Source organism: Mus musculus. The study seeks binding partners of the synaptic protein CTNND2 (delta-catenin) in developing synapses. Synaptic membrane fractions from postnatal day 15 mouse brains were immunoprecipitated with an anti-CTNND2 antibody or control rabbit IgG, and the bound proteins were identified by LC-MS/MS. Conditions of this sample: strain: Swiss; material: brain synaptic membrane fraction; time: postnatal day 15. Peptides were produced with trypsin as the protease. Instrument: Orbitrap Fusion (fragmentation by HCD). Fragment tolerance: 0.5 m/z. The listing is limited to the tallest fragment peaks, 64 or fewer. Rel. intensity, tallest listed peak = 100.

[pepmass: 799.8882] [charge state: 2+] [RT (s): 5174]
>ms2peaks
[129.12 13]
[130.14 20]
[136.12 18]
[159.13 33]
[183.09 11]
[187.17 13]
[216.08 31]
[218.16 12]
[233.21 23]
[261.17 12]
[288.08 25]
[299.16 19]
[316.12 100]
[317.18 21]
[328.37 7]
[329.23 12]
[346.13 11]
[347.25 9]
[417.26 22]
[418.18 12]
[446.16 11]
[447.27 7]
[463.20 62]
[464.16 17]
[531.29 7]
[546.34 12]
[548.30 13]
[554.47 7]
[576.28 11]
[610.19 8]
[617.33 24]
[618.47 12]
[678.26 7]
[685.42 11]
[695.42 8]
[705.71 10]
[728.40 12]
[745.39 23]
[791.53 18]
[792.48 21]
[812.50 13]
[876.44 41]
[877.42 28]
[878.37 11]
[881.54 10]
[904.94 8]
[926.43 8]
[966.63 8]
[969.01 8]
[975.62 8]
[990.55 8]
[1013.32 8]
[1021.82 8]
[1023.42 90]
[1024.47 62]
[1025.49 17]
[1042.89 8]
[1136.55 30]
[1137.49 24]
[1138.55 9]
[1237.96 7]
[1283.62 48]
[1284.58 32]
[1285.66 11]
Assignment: WEFIFMQAEAQAK
Reliability: 0.99
Modifications: none | Elemental formula: C75H107N17O20S | Mass error: +1.2 ppm | Explained intensity: 63% | Bond coverage: 10 of 12 | Protein match: Regulator of G-protein signaling 7 (Rgs7, O54829) | Protein's organism: Mus musculus | Measured neutral mass: 1597.762 Da
Peak annotations:
mz,ion
218.16,y2 +AK
346.13,y3 +Q
417.26,y4 +A
546.34,y5 +E
617.33,y6 +A
745.39,y7 +Q
876.44,y8 +M
1023.42,y9 +F
1136.55,y10 +I
1283.62,y11 +F
316.12,b2 +WE
463.20,b3 +F
576.28,b4 +I
129.12,y1-H2O
130.14,y1-NH3
328.37,y3-H2O
329.23,y3-NH3
728.40,y7-NH3
288.08,a2
548.30,a4
695.42,a5
464.16,b3 M+1
618.47,y6 M+1
877.42,y8 M+1
1024.47,y9 M+1
1137.49,y10 M+1
1284.58,y11 M+1